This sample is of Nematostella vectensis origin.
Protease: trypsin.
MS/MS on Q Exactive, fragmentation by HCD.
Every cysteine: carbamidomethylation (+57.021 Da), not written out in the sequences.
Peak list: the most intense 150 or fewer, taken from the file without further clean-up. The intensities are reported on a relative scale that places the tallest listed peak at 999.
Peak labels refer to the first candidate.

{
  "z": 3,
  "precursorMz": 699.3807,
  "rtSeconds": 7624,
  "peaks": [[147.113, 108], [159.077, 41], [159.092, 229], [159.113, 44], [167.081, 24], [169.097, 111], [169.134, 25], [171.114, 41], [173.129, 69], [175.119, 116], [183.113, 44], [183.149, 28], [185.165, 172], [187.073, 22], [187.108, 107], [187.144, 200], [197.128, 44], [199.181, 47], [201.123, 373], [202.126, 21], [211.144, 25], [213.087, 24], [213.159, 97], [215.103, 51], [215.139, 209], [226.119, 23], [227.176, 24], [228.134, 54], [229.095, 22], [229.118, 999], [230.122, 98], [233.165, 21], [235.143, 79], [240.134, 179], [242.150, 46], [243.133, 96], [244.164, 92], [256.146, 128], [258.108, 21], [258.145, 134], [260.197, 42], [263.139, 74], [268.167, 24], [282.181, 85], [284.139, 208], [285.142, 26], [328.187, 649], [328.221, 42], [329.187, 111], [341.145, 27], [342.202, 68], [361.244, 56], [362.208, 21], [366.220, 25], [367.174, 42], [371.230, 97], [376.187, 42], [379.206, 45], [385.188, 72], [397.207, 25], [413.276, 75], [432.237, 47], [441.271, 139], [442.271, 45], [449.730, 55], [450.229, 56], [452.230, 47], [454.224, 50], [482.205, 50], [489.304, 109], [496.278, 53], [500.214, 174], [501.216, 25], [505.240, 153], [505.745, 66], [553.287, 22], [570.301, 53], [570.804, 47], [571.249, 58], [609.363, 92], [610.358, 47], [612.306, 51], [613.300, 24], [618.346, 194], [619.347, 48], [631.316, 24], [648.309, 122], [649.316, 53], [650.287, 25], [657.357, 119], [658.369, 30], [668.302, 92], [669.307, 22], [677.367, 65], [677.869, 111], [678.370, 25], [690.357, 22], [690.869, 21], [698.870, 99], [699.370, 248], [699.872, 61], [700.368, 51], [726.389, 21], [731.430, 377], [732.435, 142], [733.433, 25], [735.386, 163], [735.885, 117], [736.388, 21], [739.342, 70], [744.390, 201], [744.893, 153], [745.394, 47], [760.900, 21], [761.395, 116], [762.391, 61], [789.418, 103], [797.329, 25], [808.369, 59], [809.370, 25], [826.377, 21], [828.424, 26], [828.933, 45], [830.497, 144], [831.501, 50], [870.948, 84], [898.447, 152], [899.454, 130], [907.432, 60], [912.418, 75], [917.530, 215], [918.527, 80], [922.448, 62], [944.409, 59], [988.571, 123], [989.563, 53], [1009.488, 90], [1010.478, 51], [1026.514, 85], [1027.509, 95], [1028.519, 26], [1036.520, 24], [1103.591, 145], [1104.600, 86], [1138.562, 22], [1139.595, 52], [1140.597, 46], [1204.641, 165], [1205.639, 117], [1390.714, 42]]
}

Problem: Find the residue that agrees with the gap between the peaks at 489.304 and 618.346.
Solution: For a gap of 129.042, the match is glutamate (E), with residue mass 129.043.

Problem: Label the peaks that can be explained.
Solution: 147.11 y1, 260.20 y2, 361.24 y3, 489.30 y4, 618.35 y5, 731.43 y6, 366.22 y6(2+), 830.50 y7, 917.53 y8, 988.57 y9, 1103.59 y10, 1204.64 y11, 1390.71 y12, 744.39 y13(2+), 229.12 b2, 328.19 b3, 441.27 b4, 609.36 b6, 735.39 y13-18(2+), 201.12 a2, 413.28 a4, 159.08 internal-AS, 159.11 internal-SV-28, 169.10 internal-PA, 183.15 internal-IP-28, 185.17 internal-VI-28, 187.07 internal-DA, 187.11 internal-SV, 187.14 internal-TI-28, 197.13 internal-TI-18, 211.14 internal-IP, 213.16 internal-VI, 215.14 internal-TI, 240.13 internal-ASV-18, 243.13 internal-IE, 256.15 internal-PW-28, 258.11 internal-EQ, 258.15 internal-ASV, 282.18 internal-IPA, 284.14 internal-PW, 342.20 internal-EVI, 367.17 internal-PWT-18, 371.23 internal-ASVI, 385.19 internal-PWT, 452.23 internal-PAPW, 500.21 internal-PWTD, 571.25 internal-PWTDA, 668.30 internal-PAPWTD, 159.09 Imm-W, 202.13 a2 iso1, 230.12 b2 iso1, 285.14 internal-PW iso1, 329.19 b3 iso1, 442.27 b4 iso1, 501.22 internal-PWTD iso1, 619.35 y5 iso1, 669.31 internal-PAPWTD iso1, 732.44 y6 iso1, 733.43 y6 iso2, 735.89 y13-18(2+) iso1, 736.39 y13-18(2+) iso2, 744.89 y13(2+) iso1, 745.39 y13(2+) iso2, 831.50 y7 iso1, 918.53 y8 iso1, 1104.60 y10 iso1, 1205.64 y11 iso1

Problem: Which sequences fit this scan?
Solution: VEVIPAPWTDASVIEQTIK [99%]

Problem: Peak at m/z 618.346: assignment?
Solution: m/z 618.346 corresponds to y5, i.e. the last 5 residues (EQTIK), charge 1+.